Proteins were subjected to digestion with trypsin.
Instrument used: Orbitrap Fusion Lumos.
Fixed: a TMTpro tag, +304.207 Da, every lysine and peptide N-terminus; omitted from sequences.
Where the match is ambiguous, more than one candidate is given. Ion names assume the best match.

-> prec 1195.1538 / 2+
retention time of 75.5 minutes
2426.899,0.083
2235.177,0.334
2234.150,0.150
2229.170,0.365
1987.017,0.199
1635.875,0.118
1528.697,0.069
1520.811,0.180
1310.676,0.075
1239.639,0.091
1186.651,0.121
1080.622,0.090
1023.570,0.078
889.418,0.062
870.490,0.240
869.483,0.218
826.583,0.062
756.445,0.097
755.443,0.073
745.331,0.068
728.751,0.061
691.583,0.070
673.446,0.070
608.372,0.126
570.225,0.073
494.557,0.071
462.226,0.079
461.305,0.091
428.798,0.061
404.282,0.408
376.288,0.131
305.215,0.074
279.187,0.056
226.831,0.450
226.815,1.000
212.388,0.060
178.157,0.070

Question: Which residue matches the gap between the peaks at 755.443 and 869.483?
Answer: The step is 114.040; asparagine (N) has residue mass 114.043 and matches it.

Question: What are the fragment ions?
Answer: 462.226 y4, 1023.570 y6 +KE, 1239.639 y8 +SE, 1310.676 y9 +A, 1520.811 y11 +PI, 404.282 b1 +V, 461.305 b2 +G, 608.372 b3 +F, 755.443 b4 +F, 869.483 b5 +N, 376.288 a1, 1186.651 precursor-NH3++, 305.215 intact tag, 870.490 b5 M+1

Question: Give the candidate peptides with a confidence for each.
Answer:
- VGFFNPIASEKEEGTR: 99%